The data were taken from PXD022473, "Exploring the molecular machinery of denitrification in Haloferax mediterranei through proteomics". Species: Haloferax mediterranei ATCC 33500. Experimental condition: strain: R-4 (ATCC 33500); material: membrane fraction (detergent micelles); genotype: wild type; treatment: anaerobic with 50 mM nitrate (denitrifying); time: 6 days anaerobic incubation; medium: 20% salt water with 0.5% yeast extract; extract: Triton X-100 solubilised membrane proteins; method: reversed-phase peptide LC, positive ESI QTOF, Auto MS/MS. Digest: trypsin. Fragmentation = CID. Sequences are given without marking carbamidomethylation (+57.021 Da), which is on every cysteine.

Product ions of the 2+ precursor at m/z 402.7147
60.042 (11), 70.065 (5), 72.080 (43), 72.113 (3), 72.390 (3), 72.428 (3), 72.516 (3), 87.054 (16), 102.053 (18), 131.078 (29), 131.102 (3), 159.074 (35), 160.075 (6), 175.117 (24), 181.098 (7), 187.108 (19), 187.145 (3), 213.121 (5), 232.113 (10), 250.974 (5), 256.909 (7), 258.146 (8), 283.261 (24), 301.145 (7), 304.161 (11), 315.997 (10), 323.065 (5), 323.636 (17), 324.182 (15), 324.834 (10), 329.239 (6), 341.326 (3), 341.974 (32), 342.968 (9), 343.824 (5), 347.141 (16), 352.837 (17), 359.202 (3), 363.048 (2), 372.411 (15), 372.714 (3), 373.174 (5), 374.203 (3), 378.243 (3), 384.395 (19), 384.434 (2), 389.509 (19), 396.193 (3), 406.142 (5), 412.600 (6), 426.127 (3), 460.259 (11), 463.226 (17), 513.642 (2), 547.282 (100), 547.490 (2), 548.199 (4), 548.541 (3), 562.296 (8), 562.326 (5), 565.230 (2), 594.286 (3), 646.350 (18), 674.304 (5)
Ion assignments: [(175.117, "y1"), (304.161, "y2"), (460.259, "y4"), (547.282, "y5"), (646.350, "y6"), (359.202, "y7++"), (159.074, "b2"), (258.146, "b3"), (373.174, "internal-SGVE"), (72.080, "imm. V"), (102.053, "imm. E"), (160.075, "b2 iso1")]
Match: SAVSGVER
Certainty: 98%
Could also be: none
Modified residues: none
Intensity explained: 39%
Bonds covered: 6 of 7
Protein: Uncharacterized protein (HFX_1021, I3R3C9)
Species: Haloferax mediterranei
Precursor neutral mass: 803.415 Da
Order not fixed by the main ion series: G5-V6